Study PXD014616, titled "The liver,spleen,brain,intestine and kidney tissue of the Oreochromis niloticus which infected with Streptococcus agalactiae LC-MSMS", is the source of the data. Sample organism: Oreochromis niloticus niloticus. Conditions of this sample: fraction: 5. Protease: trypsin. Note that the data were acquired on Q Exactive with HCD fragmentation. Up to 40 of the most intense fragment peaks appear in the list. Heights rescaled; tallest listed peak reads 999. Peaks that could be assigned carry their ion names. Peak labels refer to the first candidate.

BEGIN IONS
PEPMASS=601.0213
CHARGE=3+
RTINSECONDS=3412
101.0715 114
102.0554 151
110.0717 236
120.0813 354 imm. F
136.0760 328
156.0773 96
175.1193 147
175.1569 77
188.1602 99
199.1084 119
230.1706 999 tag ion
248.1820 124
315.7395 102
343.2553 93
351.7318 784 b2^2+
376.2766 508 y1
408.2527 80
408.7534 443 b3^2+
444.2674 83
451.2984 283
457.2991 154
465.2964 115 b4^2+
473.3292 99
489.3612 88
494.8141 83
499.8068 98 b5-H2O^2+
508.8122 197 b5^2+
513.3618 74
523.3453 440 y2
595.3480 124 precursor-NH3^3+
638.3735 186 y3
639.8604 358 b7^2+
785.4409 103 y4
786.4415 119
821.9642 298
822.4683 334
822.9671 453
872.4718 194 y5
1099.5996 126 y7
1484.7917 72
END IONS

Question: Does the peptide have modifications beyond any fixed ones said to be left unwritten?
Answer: Modified: yes (a TMT 6/10/11-plex tag on the N-terminus, a TMT 6/10/11-plex tag on K1, deamidation on N2 and a TMT 6/10/11-plex tag on K9).

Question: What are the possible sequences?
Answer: [TMT6plex]-K[TMT6plex]N[Deamidated]NISFDFK[TMT6plex]
How sure: 98%
Competing matches: none in contention

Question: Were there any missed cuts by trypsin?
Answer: Missed after K1; count 1.

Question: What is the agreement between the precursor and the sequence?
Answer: Error in ppm: +1.7 (calculated m/z 601.0203).

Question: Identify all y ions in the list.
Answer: y1, y2, y3, y4, y5 and y7.